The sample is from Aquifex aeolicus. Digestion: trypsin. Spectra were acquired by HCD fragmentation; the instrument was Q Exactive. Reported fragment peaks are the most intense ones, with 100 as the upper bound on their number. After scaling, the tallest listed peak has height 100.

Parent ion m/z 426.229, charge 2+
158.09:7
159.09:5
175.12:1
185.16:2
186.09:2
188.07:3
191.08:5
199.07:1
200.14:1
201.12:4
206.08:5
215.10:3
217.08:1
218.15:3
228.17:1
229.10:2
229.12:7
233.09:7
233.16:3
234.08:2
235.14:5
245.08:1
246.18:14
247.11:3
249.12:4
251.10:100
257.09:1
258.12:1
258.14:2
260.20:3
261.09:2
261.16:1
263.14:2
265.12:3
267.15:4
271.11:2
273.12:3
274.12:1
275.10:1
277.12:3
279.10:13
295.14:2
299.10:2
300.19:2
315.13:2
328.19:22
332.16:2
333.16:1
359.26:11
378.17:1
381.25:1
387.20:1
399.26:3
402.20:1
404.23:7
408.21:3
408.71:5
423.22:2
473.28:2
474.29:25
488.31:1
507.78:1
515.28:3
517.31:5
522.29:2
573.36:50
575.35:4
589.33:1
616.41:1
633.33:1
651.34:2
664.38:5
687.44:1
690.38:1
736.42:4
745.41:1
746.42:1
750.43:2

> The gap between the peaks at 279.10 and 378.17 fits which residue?
The step is 99.07; valine (V) has residue mass 99.07 and matches it.

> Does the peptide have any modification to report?
No, nothing to report.

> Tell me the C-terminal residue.
Lysine [K].

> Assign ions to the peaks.
a2 251.10, y5 573.36, y4 474.29, int. VDL 328.19, y2 246.18, b2 279.10, y3 359.26, int. DL 229.12, int. YV-CO 235.14, int. DL-CO 201.12, y6 736.42, int. VD 215.10, b2-H2O 261.09, int. YV 263.14, y2-H2O 228.17, b3 378.17

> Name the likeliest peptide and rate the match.
#1 DYVDLVK	99%
Further peaks fit a co-eluting peptide: SKGEIIEVFEK/3 at m/z 426.90, with b4 402.20, y3 423.22, b5 515.28, y4 522.29, y5 651.34